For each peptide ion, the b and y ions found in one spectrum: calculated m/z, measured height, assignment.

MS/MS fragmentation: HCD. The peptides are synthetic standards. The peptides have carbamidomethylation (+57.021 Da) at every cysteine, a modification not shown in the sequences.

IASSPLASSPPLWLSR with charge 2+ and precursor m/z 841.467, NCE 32
175.12 11 y1
185.13 23 b2
262.15 8 y2
272.16 7 b3
359.19 4 b4
375.24 7 y3
456.25 15 b5
561.31 7 y4
569.33 2 b6
662.37 13 y12^2
705.89 3 y13^2
771.45 9 y6
784.93 8 y15^2
868.50 100 y7
955.54 41 y8
1042.57 91 y9
1113.61 67 y10
1226.69 20 y11
1307.70 3 b13
1323.74 68 y12
1410.77 4 y13
1497.81 8 y14

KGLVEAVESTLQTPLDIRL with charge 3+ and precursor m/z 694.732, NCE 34
132.10 1 y1
186.12 1 b2
288.20 14 y2
299.21 3 b3
299.68 1 b6^2
349.22 5 b7^2
363.73 41 y6^2
398.28 8 b4
401.29 70 y3
413.74 10 b8^2
414.25 12 y7^2
457.25 2 b9^2
507.78 1 b10^2
516.31 15 y4
527.32 7 b5
598.36 18 b6
628.35 1 b12^2
629.40 11 y5
678.87 5 b13^2
697.42 30 b7
726.45 100 y6
826.47 19 b8
827.50 46 y7
913.50 8 b9
955.56 26 y8
1014.55 23 b10
1068.64 3 y9
1127.63 8 b11
1169.69 1 y10
1255.69 2 b12
1356.74 1 b13

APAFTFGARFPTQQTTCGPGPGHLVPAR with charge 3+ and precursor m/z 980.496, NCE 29
169.10 32 b2
175.12 16 y1
240.13 29 b3
246.16 2 y2
343.21 100 y3
346.71 4 y6^2
387.20 15 b4
423.75 13 y8^2
442.28 24 y4
452.26 4 y9^2
488.25 8 b5
500.79 33 y10^2
529.30 24 y11^2
555.36 16 y5
609.31 12 y12^2
635.32 5 b6
659.84 10 y13^2
692.42 6 y6
696.86 4 b13^2
710.36 8 y14^2
749.44 2 y7
760.89 6 b14^2
763.38 2 b8
774.39 4 y15^2
811.41 4 b15^2
838.42 2 y16^2
846.49 18 y8
903.52 11 y9
919.48 8 b9
937.47 11 y18^2
941.95 3 b17^2
970.46 5 b18^2
1000.57 29 y10
1011.00 4 y19^2
1057.59 30 y11
1066.55 11 b10
1089.06 6 y20^2
1124.57 8 y21^2
1153.08 32 y22^2
1193.06 9 b23^2
1217.62 27 y12
1226.62 29 y23^2
1249.61 10 b24^2
1264.65 6 b12
1277.14 48 y24^2
1299.14 29 b25^2
1318.67 16 y13
1350.68 15 y25^2
1392.71 7 b13
1419.72 8 y14
1520.76 4 b14

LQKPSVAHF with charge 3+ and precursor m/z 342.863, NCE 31
166.09 15 y1
242.15 6 b2
303.15 100 y2
327.20 7 b6^2
329.17 16 y6^2
374.18 31 y3
393.22 3 y7^2
473.25 13 y4
560.28 27 y5
657.34 80 y6

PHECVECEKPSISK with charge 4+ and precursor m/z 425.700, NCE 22
147.11 5 y1
182.58 1 b3^2
234.14 8 y2
235.12 14 b2
262.60 16 b4^2
266.16 5 y5^2
312.13 6 b5^2
316.83 4 y8^3
330.21 3 y6^2
347.23 2 y3
359.85 4 y9^3
364.16 5 b3
376.66 13 b6^2
392.87 3 y10^3
394.73 6 y7^2
434.26 3 y4
446.21 1 y11^3
456.67 1 b7^2
474.74 100 y8^2
489.23 1 y12^3
524.19 61 b4
531.31 15 y5
534.91 2 y13^3
539.27 85 y9^2
585.24 1 b9^2
588.80 14 y10^2
623.26 24 b5
659.41 4 y6
677.28 4 b11^2
733.34 1 y12^2
733.82 2 b12^2
752.30 5 b6
788.45 2 y7
912.33 1 b7
1041.38 1 b8

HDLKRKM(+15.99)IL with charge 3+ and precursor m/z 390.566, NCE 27
132.10 100 y1
245.19 11 y2
253.09 88 b2
325.69 6 b5^2
366.18 5 b3
389.74 33 b6^2
459.30 36 y7^2
463.26 64 b7^2
516.82 57 y8^2
519.80 70 b8^2
676.42 4 y5
778.47 5 b6
804.51 9 y6

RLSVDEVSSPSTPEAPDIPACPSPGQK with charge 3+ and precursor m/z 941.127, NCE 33
147.11 2 y1
275.17 1 y2
332.19 1 y3
387.18 1 y7^2
400.22 2 b7^2
429.25 28 y4
456.29 2 b4
471.23 12 y9^2
516.28 2 y5
527.77 1 y10^2
571.32 12 b5
613.33 32 y6
633.81 4 y12^2
669.33 3 y13^2
700.36 13 b6
773.36 12 y7
782.38 3 y15^2
799.43 10 b7
844.40 5 y8
886.46 9 b8
941.45 100 y9
973.49 28 b9
1054.54 10 y10
1157.58 6 b11
1169.56 3 y11
1258.63 23 b12
1266.61 32 y12
1337.65 4 y13
1484.72 8 b14
1555.76 9 b15
1563.75 4 y15
1767.84 4 b17

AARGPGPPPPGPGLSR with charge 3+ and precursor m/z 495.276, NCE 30
175.12 2 y1
227.13 1 b5^2
255.64 1 b6^2
262.15 1 y2
265.16 4 y5^2
299.18 2 b3
304.17 68 b7^2
342.20 4 y7^2
352.70 80 b8^2
356.20 1 b4
390.72 16 y8^2
401.22 14 b9^2
432.26 2 y4
439.25 17 y9^2
449.75 1 b10^2
453.26 3 b5
478.26 1 b11^2
487.77 3 y10^2
510.28 48 b6
529.31 8 y5
586.33 13 y6
607.33 33 b7
671.37 1 y14^2
683.38 100 y7
704.38 8 b8
780.44 67 y8
877.49 20 y9
955.51 2 b11

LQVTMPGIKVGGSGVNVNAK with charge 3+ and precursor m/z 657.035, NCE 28
147.11 2 y1
242.15 63 b2
332.19 5 y3
341.22 10 b3
431.26 1 y4
442.27 5 b4
545.30 3 y5
565.32 7 y12^2
573.31 3 b5
621.86 1 y13^2
650.37 3 y14^2
698.90 100 y15^2
701.39 3 y7
764.42 18 y16^2
788.43 1 y8
814.94 54 y17^2
845.45 4 y9
864.48 93 y18^2
902.47 15 y10
928.51 4 y19^2
1001.54 13 y11
1129.63 6 y12
1396.79 5 y15

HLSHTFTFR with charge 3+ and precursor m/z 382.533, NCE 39
175.12 100 y1
238.12 15 b4^2
251.15 66 b2
322.19 13 y2
338.18 18 b3
423.24 32 y3
570.30 33 y4
671.35 30 y5

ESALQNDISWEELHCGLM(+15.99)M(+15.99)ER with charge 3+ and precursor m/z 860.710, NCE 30
175.12 29 y1
217.08 19 b2
288.12 90 b3
304.16 6 y2
401.20 23 b4
451.20 4 y3
533.22 19 y8^2
654.28 7 y10^2
718.80 27 y11^2
768.34 27 y6
811.84 38 y12^2
855.36 100 y13^2
911.90 46 y14^2
928.37 43 y7
969.41 44 y15^2
1026.43 88 y16^2
1065.43 44 y8
1090.46 36 y17^2
1147.01 15 y18^2
1178.51 12 y9
1182.52 10 y19^2
1307.55 6 y10
1436.60 5 y11
1709.71 4 y13

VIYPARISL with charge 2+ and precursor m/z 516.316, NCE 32
132.10 2 y1
213.16 30 b2
219.13 1 y2
328.71 31 y6^2
376.22 1 b3
410.24 9 y7^2
559.36 10 y5
656.41 100 y6
700.41 1 b6
819.47 80 y7
900.53 1 b8
932.56 5 y8

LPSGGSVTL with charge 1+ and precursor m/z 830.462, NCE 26
211.14 11 b2
233.15 5 y2
298.18 5 b3
332.22 1 y3
355.20 5 b4
412.22 14 b5
419.25 1 y4
499.25 31 b6
533.29 8 y6
598.32 100 b7
620.33 9 y7
699.37 57 b8
717.38 65 y8